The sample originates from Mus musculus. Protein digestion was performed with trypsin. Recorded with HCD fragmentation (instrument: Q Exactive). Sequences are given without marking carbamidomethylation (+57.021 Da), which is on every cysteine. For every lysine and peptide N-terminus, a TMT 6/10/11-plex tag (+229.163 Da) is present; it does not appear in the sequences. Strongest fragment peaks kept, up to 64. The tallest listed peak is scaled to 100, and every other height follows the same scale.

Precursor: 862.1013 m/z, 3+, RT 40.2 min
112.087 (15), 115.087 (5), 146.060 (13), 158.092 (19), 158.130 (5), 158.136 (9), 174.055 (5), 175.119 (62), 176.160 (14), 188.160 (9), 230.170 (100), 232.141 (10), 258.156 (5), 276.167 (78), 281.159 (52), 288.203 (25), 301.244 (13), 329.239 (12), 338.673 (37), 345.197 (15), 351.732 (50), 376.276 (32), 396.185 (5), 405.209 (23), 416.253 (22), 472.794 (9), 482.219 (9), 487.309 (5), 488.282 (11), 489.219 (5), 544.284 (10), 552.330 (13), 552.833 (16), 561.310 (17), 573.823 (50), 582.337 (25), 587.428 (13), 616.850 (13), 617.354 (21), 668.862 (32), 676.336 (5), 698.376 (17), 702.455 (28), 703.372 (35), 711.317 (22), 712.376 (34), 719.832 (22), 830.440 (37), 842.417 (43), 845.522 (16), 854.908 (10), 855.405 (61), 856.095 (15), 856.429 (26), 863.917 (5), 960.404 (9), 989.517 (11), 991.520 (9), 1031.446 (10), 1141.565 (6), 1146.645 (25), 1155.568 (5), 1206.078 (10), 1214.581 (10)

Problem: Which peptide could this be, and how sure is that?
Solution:
* KDELSDW(kyn)SLAGEDDRETR (0.90)

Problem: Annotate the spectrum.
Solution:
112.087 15 imm R-NH3
115.087 5 ?
146.060 13 ?
158.092 19 y1-NH3+
158.130 5 ?
158.136 9 ?
174.055 5 ?
175.119 62 y1+
176.160 14 ?
188.160 9 ?
230.170 100 whole tag
232.141 10 ?
258.156 5 y2-H2O+
276.167 78 y2+
281.159 52 y4++
288.203 25 ?
301.244 13 ?
329.239 12 ?
338.673 37 y5++
345.197 15 ?
351.732 50 b2++
376.276 32 ?
396.185 5 y6++
405.209 23 y3+
416.253 22 b3++
472.794 9 b4++
482.219 9 ?
487.309 5 ?
488.282 11 ?
489.219 5 y8++
544.284 10 y4-NH3+
552.330 13 ?
552.833 16 ?
561.310 17 y4+
573.823 50 b6++
582.337 25 ?
587.428 13 b1+
616.850 13 ?
617.354 21 ?
668.862 32 b7++
676.336 5 y5+
698.376 17 ?
702.455 28 b2+
703.372 35 b8-H2O++
711.317 22 y12-NH3++
712.376 34 b8++
719.832 22 y12++
830.440 37 ?
842.417 43 ?
845.522 16 ?
854.908 10 ?
855.405 61 ?
856.095 15 p-H2O+++
856.429 26 p-NH3+++
863.917 5 ?
960.404 9 y8-NH3+
989.517 11 ?
991.520 9 ?
1031.446 10 y9-NH3+
1141.565 6 ?
1146.645 25 b6+
1155.568 5 ?
1206.078 10 ?
1214.581 10 ?

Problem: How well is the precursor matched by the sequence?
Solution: The mass error is +0.1 ppm, as the calculated m/z is 862.1012.